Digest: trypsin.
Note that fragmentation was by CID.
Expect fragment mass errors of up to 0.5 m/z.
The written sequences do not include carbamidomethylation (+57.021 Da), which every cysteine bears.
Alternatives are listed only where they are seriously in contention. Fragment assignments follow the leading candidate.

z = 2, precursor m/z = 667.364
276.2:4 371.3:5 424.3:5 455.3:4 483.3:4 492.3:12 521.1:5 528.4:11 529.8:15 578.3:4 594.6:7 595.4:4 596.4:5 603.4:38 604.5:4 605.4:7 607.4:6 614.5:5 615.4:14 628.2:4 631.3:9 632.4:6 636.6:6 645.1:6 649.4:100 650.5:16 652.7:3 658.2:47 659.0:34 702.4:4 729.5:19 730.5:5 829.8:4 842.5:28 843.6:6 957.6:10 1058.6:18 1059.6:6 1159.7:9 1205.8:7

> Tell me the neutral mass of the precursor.
1332.713 Da = 2 × (m/z − 1.00728).

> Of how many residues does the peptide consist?
Residue count: 11.

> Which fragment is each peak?
b2	276.2
b4	492.3
y4	528.4
y9^2+	529.8
y10^2+	603.4
b5	605.4
y5	615.4
prec-H2O^2+	658.2
b6-NH3	702.4
y6	729.5
y6 M+1	730.5
y7	842.5
y7 M+1	843.6
y8	957.6
y9	1058.6
y9 M+1	1059.6
b10	1159.7
y10	1205.8

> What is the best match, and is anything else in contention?
* KFTDLNSPQKR, probability 0.99